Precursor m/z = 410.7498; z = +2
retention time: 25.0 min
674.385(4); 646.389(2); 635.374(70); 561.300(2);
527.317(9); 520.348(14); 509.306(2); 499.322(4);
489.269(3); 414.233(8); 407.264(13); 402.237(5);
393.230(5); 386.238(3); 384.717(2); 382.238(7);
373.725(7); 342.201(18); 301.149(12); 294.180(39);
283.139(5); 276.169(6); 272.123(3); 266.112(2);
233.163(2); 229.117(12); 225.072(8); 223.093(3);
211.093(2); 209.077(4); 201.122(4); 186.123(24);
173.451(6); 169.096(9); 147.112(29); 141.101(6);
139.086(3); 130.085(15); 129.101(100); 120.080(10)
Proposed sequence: GKDLLFK [0.98]
Elemental formula: C39H65N9O10; Theoretical neutral mass: 819.4854 Da; Error: -0.5 ppm; Measured neutral mass: 819.485 Da
Explained peaks: 129.101 y1-H2O, 635.374 y5, 294.180 y2, 147.112 y1, 186.123 b2, 342.201 int(DLL), 130.085 y1-NH3, 520.348 y4, 407.264 y3, 229.117 int(DL), 301.149 b3, 120.080 immonium F, 169.096 b2-NH3, 527.317 b5, 414.233 b4, 382.238 y6^2, 373.725 y6-NH3^2, 276.169 y2-H2O, 402.237 precursor-NH3^2, 283.139 b3-H2O, 674.385 b6, 499.322 a5, 201.122 int(DL-CO), 386.238 a4, 489.269 int(DLLF), 646.389 a6, 509.306 b5-H2O

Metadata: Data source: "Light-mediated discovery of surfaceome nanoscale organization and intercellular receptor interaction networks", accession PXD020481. Development of LUX-MS, a light-triggered singlet oxygen generator proximity-labelling method for mapping cell surface protein interactions. These runs are the in vitro calibration experiment: SOG-coupled human transferrin was illuminated or kept in the dark, with or without biocytin-hydrazide, to find the light-induced amino acid modifications and their capture by hydrazide. The sample: organism: Homo sapiens; material: purified holo-transferrin coupled to thiorhodamine singlet oxygen generator; biocytin-hydrazide: none; method: nanoLC reversed phase C18, Orbitrap Fusion Lumos, data-dependent acquisition. Protein digestion was performed with trypsin. Fragmentation was done with HCD.